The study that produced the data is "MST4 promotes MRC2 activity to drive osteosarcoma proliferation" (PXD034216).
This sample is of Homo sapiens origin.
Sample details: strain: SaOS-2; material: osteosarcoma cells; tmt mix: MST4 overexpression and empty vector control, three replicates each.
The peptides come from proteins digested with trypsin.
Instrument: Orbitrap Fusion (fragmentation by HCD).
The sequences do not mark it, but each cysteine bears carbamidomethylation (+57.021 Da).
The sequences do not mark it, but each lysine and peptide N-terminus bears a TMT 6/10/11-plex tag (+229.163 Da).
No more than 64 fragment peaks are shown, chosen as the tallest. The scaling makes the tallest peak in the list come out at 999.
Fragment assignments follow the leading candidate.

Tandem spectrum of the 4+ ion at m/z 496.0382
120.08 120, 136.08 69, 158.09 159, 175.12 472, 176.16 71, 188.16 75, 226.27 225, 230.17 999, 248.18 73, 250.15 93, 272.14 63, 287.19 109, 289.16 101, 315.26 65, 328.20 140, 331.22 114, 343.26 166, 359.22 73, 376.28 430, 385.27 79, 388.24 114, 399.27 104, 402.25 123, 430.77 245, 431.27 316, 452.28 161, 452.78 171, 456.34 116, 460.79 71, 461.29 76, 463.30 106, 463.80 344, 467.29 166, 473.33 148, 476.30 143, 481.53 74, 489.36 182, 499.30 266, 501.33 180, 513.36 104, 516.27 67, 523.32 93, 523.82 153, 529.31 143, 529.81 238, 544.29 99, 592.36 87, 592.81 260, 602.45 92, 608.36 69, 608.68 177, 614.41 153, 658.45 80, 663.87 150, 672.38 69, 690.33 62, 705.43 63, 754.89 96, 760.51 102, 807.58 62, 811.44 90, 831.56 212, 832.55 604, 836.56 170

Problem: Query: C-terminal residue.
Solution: That is arginine (R).

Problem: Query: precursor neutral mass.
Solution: It comes to 1980.124 Da, via (m/z − 1.00728) × 4.

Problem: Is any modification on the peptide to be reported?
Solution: No modification to report.

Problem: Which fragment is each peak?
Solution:
y1 +R: 175.12
y3 +GG: 289.16
y4 +I: 402.25
y5 +P: 499.30
y5^2+: 250.15
y6^2+ +R: 328.20
y10^2+: 544.29
y11^2+ +P: 592.81
b1 +L: 343.26
b2 +L: 456.34
b3 +G: 513.36
b5^2+ +QR: 399.27
b7^2+ +PG: 476.30
b10^2+ +PYD: 663.87
y1-NH3: 158.09
y3-NH3: 272.14
y14-NH3^2+: 754.89
y15-NH3^2+: 811.44
b7-H2O^2+: 467.29
a1: 315.26
imm Y: 136.08
cleaved tag: 230.17

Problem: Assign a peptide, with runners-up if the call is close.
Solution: LLGQRPGPYDRPIGGR
Est. probability: 99%

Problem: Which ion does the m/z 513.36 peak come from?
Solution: That's b3 at m/z 513.36, in other words the first 3 residues (LLG), charge 1+.

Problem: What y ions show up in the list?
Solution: y1, y3, y4, y5, y6, y10 and y11.

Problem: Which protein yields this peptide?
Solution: Heterogeneous nuclear ribonucleoprotein H3 (HNRNPH3, P31942), residues 106 to 121.